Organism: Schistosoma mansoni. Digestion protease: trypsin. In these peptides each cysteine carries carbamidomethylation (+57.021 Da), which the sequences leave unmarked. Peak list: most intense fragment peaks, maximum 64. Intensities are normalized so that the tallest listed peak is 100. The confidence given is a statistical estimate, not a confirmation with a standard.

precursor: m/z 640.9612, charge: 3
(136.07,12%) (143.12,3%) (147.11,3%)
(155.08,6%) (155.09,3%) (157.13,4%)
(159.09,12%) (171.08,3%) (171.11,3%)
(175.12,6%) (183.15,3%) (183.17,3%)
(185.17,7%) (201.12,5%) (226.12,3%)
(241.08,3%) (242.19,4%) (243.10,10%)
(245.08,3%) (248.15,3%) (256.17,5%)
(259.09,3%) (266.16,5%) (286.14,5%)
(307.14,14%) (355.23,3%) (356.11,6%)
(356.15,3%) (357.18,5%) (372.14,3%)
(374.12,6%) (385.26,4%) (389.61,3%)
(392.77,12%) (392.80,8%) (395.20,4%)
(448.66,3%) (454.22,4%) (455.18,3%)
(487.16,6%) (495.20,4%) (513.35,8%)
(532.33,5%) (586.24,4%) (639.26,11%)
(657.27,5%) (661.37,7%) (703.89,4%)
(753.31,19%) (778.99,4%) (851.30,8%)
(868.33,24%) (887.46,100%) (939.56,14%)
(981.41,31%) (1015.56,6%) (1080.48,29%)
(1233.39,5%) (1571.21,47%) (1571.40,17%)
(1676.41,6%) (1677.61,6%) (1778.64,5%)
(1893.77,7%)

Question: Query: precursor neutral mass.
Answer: The m/z less the proton mass (1.00728), all multiplied by 3, is 1919.862 Da.

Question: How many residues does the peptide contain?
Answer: Number of residues: 18.

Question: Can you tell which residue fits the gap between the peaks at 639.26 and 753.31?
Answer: The interval measures 114.05 and matches asparagine (N), residue mass 114.04.

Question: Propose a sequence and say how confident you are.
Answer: [Acetyl]-AEEDVAALVIDNGSGMCK
Match confidence: 99%
Other contenders: nothing close

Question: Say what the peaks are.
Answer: 981.41 = y9, 1080.48 = y10, 868.33 = y8, 753.31 = y7, 307.14 = y2, 639.26 = y6, 243.10 = b2, 851.30 = y8-NH3, 356.11 = int EED-H2O, 374.12 = int EED, 487.16 = b4, 657.27 = b6, 256.17 = int AAL, 286.14 = int DVA, 357.18 = int DVAA, 495.20 = y4, 586.24 = b5, 147.11 = y1, 355.23 = int VAAL, 372.14 = b3
Likely interfering peptide: HKELIALLHDGETAEDLSTLKPEELLMR (5+), giving 175.12 = y1, 266.16 = b2, 395.20 = b3, 532.33 = y4, 661.37 = y5, 887.46 = y7, 1015.56 = y8